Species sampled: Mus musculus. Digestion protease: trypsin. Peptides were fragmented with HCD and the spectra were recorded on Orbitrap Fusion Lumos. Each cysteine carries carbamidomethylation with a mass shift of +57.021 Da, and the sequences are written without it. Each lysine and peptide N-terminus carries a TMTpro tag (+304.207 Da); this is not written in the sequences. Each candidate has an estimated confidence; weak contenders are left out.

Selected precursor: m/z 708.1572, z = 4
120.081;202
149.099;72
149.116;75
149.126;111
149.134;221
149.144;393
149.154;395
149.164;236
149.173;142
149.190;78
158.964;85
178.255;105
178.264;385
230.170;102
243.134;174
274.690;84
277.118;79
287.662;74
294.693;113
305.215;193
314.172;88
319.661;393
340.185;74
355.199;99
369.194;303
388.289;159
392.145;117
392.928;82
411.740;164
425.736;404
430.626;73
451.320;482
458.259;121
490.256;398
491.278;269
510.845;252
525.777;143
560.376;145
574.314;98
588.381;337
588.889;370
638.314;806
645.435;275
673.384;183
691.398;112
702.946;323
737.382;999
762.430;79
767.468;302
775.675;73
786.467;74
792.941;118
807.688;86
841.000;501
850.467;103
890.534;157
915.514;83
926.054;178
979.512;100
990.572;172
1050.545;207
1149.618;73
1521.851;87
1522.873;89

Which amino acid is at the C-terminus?
The residue is lysine (K).

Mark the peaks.
Imm-F	120.08
internal IE	243.13
internal FE	277.12
y_2^2	294.69
tag ion	305.22
internal IEA	314.17
internal FED	392.15
y_5^3	392.93
y_6^3	430.63
y_1	451.32
b_2	491.28
y_3^2	510.85
y_4^2	560.38
b_3-CH4SO	574.31
y_2	588.38
y_5^2	588.89
b_3	638.31
y_6^2	645.44
b_4-CH4SO	673.38
y_7^2	702.95
b_4	737.38
y_8^2	767.47
b_5-CH4SO	786.47
y_9^2	841.00
b_5	850.47
y_10^2	890.53
b_6-CH4SO	915.51
y_11^2	926.05
b_6	979.51
y_12^2	990.57
b_7	1050.55
b_8	1149.62

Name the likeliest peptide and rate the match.
ADM(ox)VIEAVFEDLGVKHK (prob. 99%)

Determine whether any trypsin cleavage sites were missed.
1; cleavage was missed after K15.

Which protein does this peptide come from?
Trifunctional enzyme subunit alpha, mitochondrial (Hadha, Q8BMS1), residues 441 to 457.